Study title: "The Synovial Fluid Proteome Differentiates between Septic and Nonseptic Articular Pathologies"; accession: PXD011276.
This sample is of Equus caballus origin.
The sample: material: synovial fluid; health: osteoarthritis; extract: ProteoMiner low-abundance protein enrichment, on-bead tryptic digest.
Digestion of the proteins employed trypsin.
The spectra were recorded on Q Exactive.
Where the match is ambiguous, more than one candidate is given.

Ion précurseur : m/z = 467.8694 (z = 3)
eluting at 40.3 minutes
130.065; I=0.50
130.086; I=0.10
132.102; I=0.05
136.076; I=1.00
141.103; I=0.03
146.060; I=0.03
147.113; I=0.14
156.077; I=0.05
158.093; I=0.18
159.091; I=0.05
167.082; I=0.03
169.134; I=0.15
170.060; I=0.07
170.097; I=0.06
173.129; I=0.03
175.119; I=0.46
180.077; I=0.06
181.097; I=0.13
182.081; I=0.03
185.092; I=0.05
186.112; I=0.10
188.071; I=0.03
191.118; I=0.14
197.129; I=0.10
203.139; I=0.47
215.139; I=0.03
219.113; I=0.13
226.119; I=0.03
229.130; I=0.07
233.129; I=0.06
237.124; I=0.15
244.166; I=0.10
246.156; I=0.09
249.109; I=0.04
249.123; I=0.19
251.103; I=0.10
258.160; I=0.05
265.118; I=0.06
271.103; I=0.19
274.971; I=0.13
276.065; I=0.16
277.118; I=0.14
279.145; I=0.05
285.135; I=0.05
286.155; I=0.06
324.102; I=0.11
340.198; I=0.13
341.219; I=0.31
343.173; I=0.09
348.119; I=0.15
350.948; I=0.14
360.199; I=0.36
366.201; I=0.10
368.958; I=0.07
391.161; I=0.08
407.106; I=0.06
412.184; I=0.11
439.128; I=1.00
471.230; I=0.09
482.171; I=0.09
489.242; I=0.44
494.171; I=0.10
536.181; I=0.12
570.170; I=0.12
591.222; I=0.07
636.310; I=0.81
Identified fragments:
- 136.076: Y immonium
- 158.093: y1-NH3
- 169.134: internal PV-CO
- 175.119: y1
- 197.129: internal PV
- 229.130: y2-NH3
- 246.156: y2
- 249.123: internal FE-CO
- 276.065: internal C[+57.0215]D
- 277.118: internal FE
- 324.102: b2
- 343.173: y3-NH3
- 360.199: y3
- 391.161: internal FEN
- 407.106: internal C[+57.0215]DM
- 439.128: b3
- 471.230: y4-H2O
- 489.242: y4
- 570.170: b4
- 636.310: y5
Likeliest peptide: YC[+57.0215]DMPVFENAR (very high, 99%)
Modifications: carbamidomethylation on C2 | Molecular formula: C60H88N16O19S2 | Monoisotopic mass: 1400.5853 Da | Backbone bonds with an ion: 8 of 10 | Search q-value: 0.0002 | Source protein: Complement factor H (CFH, F7E3H8) | Residues: 516-526 | Organism: Equus caballus | Neutral mass: 1400.586 Da | Residues the ladder does not order: Y1-C2, P5-V6